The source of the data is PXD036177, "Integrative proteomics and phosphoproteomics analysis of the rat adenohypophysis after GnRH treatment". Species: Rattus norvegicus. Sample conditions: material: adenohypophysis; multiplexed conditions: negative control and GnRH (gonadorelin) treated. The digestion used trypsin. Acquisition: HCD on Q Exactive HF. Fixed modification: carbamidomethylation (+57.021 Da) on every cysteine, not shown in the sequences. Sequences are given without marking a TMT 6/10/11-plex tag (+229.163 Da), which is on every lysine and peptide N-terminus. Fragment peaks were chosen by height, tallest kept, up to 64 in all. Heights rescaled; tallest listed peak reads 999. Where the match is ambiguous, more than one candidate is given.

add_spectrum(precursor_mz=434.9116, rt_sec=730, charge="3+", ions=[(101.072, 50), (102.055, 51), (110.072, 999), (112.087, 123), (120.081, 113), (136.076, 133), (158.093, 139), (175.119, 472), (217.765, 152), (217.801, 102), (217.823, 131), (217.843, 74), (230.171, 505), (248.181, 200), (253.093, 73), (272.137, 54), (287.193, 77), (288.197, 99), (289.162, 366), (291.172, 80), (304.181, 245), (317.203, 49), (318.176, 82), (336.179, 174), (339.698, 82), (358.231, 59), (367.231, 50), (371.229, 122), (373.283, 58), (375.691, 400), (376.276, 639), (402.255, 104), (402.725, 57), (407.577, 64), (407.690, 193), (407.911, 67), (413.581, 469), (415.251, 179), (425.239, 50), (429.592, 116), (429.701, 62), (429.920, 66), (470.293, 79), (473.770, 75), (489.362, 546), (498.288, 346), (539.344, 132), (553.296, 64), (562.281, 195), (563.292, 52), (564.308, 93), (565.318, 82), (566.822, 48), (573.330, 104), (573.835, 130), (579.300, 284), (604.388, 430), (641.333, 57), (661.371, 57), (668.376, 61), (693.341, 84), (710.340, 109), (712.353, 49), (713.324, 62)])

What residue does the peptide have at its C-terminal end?
K, lysine.

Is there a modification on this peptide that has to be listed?
Yes. To report: oxidation on M3.

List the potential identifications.
1) QGM(+15.99)HDLK, probability 90%

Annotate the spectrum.
101.072 is imm Q, 110.072 is imm H, 230.171 is tag ion, 358.231 is b(1), 371.229 is y(4)(2+), 376.276 is y(1), 407.690 is b(5)(2+), 413.581 is precursor-CH4SO(3+), 415.251 is b(2), 489.362 is y(2), 498.288 is b(3)-CH4SO, 562.281 is b(3), 604.388 is y(3)

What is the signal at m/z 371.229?
The peak at m/z 371.229 is y(4)(2+): the last 4 residues (HDLK), charge 2+.